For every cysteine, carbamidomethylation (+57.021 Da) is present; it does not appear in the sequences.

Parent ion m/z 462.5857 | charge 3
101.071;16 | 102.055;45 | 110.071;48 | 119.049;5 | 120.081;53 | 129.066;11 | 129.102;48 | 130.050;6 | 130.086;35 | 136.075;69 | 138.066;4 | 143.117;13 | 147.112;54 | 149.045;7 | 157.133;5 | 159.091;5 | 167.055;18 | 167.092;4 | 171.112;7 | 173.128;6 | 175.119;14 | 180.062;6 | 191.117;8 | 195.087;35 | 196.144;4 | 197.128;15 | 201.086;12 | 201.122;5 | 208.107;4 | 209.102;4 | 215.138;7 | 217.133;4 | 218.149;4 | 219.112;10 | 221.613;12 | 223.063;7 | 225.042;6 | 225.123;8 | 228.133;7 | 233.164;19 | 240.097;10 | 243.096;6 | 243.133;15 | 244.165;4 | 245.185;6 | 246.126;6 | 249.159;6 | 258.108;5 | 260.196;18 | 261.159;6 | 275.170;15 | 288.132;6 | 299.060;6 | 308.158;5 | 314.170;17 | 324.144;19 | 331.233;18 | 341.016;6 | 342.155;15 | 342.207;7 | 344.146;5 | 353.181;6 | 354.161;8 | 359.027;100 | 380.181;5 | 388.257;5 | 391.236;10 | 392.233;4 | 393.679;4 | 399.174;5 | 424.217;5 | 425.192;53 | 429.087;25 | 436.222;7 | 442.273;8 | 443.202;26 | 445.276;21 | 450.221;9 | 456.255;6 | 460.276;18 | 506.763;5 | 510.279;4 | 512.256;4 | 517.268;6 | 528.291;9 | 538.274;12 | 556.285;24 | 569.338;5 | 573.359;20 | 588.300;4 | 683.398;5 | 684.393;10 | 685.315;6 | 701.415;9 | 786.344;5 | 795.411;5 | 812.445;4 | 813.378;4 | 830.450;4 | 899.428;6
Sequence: HGFTLEQIEALK
Conf.: very strong, 99%
Monoisotopic mass: 1384.7351 Da; Precursor mass error: +0.1 ppm; Matched intensity: 47%; Backbone bonds with an ion: 10 of 11; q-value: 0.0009; Observed mass: 1384.735 Da
Ions assigned: 147.112 -> y1; 260.196 -> y2; 331.233 -> y3; 460.276 -> y4; 573.359 -> y5; 701.415 -> y6; 195.087 -> b2; 342.155 -> b3; 443.202 -> b4; 556.285 -> b5; 813.378 -> b7; 129.102 -> y1-H2O; 130.086 -> y1-NH3; 684.393 -> y6-NH3; 342.207 -> y6-H2O++; 812.445 -> y7-H2O; 324.144 -> b3-H2O; 425.192 -> b4-H2O; 538.274 -> b5-H2O; 167.092 -> a2; 528.291 -> a5; 314.170 -> internal IEA; 101.071 -> imm. Q; 102.055 -> imm. E; 110.071 -> imm. H; 120.081 -> imm. F

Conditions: The digest was prepared with trypsin. Precursors were fragmented using HCD; instrument: Q Exactive.